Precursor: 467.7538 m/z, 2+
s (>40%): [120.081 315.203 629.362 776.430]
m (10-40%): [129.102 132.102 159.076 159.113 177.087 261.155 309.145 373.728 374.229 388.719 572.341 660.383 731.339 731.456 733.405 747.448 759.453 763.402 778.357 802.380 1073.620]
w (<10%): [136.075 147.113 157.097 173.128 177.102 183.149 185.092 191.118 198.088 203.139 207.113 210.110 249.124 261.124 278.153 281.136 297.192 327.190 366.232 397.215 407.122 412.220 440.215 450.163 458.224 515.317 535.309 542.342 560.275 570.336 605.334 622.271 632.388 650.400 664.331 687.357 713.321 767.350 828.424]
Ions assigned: 147.113 is y1 +K | 315.203 is y3 +PA | 515.317 is y5 +SL | 572.341 is y6 +G | 629.362 is y7 +G | 776.430 is y8 +F | 388.719 is y8++ | 159.076 is b2 +SA | 129.102 is y1-H2O | 297.192 is y3-H2O | 278.153 is a3 | 120.081 is imm F
Suggested sequence: SAFGGSLPAK (confident, 99%)
Monoisotopic mass: 933.4920 Da
Precursor mass error: +1.1 ppm
Explained intensity: 41%
Bond coverage: 6 of 9
Protein match: HAUS augmin-like complex subunit 6 (HAUS6, Q7Z4H7)
Species: Homo sapiens
Precursor neutral mass: 933.493 Da

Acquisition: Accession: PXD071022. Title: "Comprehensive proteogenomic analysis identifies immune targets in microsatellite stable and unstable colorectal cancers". organism=Homo sapiens. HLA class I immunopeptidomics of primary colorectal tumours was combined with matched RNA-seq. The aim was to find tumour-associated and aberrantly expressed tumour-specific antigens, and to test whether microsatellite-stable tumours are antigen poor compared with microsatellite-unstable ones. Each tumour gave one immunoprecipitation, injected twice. The sample: material: primary tumor tissue (colon); clinical group: colorectal adenocarcinoma; extract: HLA class I peptides (W6/32 immunoprecipitation). Was there a digestion step? No, the peptides were measured without protease treatment. Spectrometer: Orbitrap Ascend.